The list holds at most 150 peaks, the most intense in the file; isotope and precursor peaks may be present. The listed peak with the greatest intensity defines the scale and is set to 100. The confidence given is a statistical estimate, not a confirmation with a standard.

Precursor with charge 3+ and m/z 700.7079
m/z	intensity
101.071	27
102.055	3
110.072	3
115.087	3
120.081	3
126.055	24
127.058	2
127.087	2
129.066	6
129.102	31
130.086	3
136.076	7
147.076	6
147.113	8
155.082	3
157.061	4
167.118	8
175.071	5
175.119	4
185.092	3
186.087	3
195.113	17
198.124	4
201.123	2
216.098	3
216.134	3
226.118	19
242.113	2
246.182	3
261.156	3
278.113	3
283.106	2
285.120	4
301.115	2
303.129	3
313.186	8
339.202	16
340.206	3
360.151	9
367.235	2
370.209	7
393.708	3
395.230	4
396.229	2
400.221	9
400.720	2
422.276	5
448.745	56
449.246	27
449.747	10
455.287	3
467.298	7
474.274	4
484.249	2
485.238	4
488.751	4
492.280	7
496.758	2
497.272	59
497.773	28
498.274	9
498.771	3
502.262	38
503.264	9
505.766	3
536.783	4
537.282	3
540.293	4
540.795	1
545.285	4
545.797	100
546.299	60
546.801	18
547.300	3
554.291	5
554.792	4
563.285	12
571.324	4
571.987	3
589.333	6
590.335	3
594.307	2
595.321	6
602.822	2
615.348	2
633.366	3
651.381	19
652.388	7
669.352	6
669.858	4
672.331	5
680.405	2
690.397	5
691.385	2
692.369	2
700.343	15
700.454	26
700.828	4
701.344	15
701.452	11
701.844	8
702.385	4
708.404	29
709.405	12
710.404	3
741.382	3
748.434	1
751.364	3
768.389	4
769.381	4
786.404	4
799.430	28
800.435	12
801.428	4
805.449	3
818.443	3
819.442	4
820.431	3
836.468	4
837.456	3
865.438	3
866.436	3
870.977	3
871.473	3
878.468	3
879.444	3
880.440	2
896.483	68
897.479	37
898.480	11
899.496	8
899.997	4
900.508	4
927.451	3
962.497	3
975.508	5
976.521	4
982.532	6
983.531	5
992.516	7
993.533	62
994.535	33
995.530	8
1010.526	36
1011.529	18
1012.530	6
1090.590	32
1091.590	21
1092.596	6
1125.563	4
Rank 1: SSQGPSKPQLPPPPSIPSGNK (confidence 99%)
PTMs: none
Chemical formula: C92H150N26O30
Bonds covered: 14 of 20
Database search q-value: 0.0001
From protein: YLP motif-containing protein 1 (Ylpm1, D3YWX2)
Organism: Mus musculus
Neutral mass: 2099.102 Da
Order not fixed by the main ion series: P5-K7, Q9-L10, P17-G19
Marked peaks: 101.071 (imm(Q)), 127.087 (int. GP-CO), 129.102 (y1-H2O+), 130.086 (y1-NH3+), 147.076 (a2+), 147.113 (y1+), 155.082 (int. GP), 157.061 (b2-H2O+), 167.118 (int. PP-CO), 175.071 (b2+), 185.092 (int. PS), 186.087 (int. QG), 195.113 (int. PP), 198.124 (int. PQ-CO), 201.123 (int. SI), 216.098 (int. SQ), 216.134 (int. SK), 226.118 (int. PQ), 242.113 (int. GPS), 261.156 (y2+), 285.120 (b3-H2O+), 303.129 (b3+), 313.186 (int. PSK), 339.202 (int. PQL), 340.206 (int. PQL isotope), 360.151 (b4+), 370.209 (int. GPSK), 395.230 (int. PPSI), 396.229 (int. PPSI isotope), 400.221 (y8++), 400.720 (y8++ isotope), 448.745 (y9++), 449.246 (y9++ isotope), 449.747 (y9++ 2nd isotope), 467.298 (int. KPQL), 484.249 (y5-H2O+), 485.238 (y5-NH3+), 492.280 (int. PPPSI), 496.758 (b10-H2O++), 497.272 (y10++), 497.773 (y10++ isotope), 498.274 (y10++ 2nd isotope), 498.771 (y10++ 3rd isotope), 502.262 (y5+), 503.264 (y5+ isotope), 505.766 (b10++), 545.285 (b11-H2O++), 545.797 (y11++), 546.299 (y11++ isotope), 546.801 (y11++ 2nd isotope), 547.300 (y11++ 3rd isotope), 554.291 (b11++), 554.792 (b11++ isotope), 589.333 (int. PPPPSI), 590.335 (int. PPPPSI isotope), 594.307 (b12-NH3++), 602.822 (b12++), 615.348 (y6+), 651.381 (int. PSKPQL), 652.388 (int. PSKPQL isotope), 672.331 (b7+), 702.385 (y7+), 769.381 (b8+), 799.430 (y8+), 800.435 (y8+ isotope), 878.468 (y9-H2O+), 896.483 (y9+), 897.479 (y9+ isotope), 898.480 (y9+ 2nd isotope), 899.496 (y18++), 899.997 (y18++ isotope), 982.532 (a10+), 983.531 (a10+ isotope), 992.516 (b10-H2O+), 993.533 (y10+), 994.535 (y10+ isotope), 995.530 (y10+ 2nd isotope), 1010.526 (b10+), 1011.529 (b10+ isotope), 1012.530 (b10+ 2nd isotope), 1090.590 (y11+), 1091.590 (y11+ isotope), 1092.596 (y11+ 2nd isotope)

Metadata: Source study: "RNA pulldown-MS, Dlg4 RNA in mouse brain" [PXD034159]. The sample derives from Mus musculus. Sample details: material: brain lysate; extract: RNA pulldown eluate (biotin elution). The protease here was trypsin. Instrument = Q Exactive HF.